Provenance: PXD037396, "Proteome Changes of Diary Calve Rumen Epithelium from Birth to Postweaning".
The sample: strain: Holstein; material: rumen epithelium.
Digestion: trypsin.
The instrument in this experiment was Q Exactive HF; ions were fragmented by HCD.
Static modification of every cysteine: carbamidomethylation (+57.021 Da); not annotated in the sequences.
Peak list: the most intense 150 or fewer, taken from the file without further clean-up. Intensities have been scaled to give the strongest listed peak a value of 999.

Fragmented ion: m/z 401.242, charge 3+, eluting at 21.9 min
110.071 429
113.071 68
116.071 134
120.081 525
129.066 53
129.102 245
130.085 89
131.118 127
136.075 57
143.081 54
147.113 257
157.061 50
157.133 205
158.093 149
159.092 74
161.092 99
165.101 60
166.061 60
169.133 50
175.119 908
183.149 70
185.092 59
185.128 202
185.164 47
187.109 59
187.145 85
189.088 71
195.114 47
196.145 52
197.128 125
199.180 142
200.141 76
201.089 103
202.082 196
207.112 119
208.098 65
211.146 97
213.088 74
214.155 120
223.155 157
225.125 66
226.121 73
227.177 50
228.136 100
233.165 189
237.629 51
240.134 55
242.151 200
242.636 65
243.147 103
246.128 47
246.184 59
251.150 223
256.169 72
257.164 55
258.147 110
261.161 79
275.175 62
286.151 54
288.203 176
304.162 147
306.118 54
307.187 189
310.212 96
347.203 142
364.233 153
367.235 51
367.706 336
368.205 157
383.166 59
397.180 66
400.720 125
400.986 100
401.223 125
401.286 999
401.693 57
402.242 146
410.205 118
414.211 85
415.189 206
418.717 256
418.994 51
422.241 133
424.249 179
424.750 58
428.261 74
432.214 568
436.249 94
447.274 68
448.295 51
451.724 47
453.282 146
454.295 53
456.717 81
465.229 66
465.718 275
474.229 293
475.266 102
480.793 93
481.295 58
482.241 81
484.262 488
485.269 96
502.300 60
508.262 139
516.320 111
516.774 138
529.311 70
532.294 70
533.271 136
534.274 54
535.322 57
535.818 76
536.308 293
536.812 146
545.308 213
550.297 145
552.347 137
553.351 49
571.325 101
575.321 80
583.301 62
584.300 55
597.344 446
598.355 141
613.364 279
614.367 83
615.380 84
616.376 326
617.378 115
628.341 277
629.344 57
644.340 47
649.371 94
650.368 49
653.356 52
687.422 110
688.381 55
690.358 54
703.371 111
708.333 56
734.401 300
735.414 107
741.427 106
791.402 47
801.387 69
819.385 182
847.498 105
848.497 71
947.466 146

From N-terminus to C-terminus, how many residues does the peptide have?
The peptide has 10 residues.

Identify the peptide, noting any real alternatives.
LQILHIHTAR
Assignment confidence: high
Other candidates: none close

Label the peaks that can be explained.
110.071 [imm(H)]; 158.093 [y1-NH3]; 165.101 [y3-H2O++]; 175.119 [y1]; 214.155 [a2]; 225.125 [b2-NH3]; 242.151 [b2]; 242.636 [y4++]; 347.203 [y3]; 364.233 [int(ILH)]; 367.706 [y6++]; 368.205 [y6++ 13C]; 424.249 [y7++]; 424.750 [y7++ 13C]; 428.261 [b7++]; 480.793 [y8++]; 481.295 [y8++ 13C]; 484.262 [y4]; 485.269 [y4 13C]; 535.818 [y9-H2O++]; 536.308 [y9-NH3++]; 536.812 [y9-NH3++ 13C]; 597.344 [y5]; 734.401 [y6]; 847.498 [y7]; 848.497 [y7 13C]

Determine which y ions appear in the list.
y1, y3, y4, y5, y6, y7 and y8.